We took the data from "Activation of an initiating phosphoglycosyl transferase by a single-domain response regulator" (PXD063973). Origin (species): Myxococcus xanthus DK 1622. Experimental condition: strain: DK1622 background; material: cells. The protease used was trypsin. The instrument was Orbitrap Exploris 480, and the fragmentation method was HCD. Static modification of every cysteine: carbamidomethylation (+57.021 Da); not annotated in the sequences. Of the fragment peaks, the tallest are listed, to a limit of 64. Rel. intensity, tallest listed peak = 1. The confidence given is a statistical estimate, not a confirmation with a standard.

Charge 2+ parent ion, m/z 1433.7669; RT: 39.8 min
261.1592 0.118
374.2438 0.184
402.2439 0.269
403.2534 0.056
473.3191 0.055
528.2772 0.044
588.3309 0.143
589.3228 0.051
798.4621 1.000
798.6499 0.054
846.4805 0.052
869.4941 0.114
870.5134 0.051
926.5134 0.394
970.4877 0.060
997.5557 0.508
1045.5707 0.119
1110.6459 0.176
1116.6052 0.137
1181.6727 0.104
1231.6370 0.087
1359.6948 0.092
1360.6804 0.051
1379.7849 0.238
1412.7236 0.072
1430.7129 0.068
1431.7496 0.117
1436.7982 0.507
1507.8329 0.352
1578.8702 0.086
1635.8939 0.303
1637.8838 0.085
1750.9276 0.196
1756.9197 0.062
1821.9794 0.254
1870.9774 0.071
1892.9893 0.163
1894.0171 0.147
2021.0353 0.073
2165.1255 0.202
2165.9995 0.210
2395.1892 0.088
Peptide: LFLVTQGSQAADGAAGPTAIAGAPLWGLGR
How sure: 99%
Modifications: none
Chemical formula: C129H204N36O38
Theoretical neutral mass: 2865.5137 Da
Cleavages seen: 21 of 29
Neutral mass: 2865.519 Da
Order not shown by the fragments: L1-F2, T5-Q6, G7-S8, P17-T18, P24-L25, G27-R30
Assignments:
261.1592 0.118 = b2
374.2438 0.184 = b3
402.2439 0.269 = y4
403.2534 0.056 = ?
473.3191 0.055 = b4
528.2772 0.044 = ?
588.3309 0.143 = y5
589.3228 0.051 = ?
798.4621 1.000 = y7
798.6499 0.054 = ?
846.4805 0.052 = b8
869.4941 0.114 = y8
870.5134 0.051 = ?
926.5134 0.394 = y9
970.4877 0.060 = ?
997.5557 0.508 = y10
1045.5707 0.119 = b10
1110.6459 0.176 = y11
1116.6052 0.137 = b11
1181.6727 0.104 = y12
1231.6370 0.087 = b12
1359.6948 0.092 = b14
1360.6804 0.051 = ?
1379.7849 0.238 = y14
1412.7236 0.072 = b15-H2O
1430.7129 0.068 = b15
1431.7496 0.117 = ?
1436.7982 0.507 = y15
1507.8329 0.352 = y16
1578.8702 0.086 = y17
1635.8939 0.303 = y18
1637.8838 0.085 = ?
1750.9276 0.196 = y19
1756.9197 0.062 = b19
1821.9794 0.254 = y20
1870.9774 0.071 = ?
1892.9893 0.163 = y21
1894.0171 0.147 = ?
2021.0353 0.073 = y22
2165.1255 0.202 = y24
2165.9995 0.210 = ?
2395.1892 0.088 = ?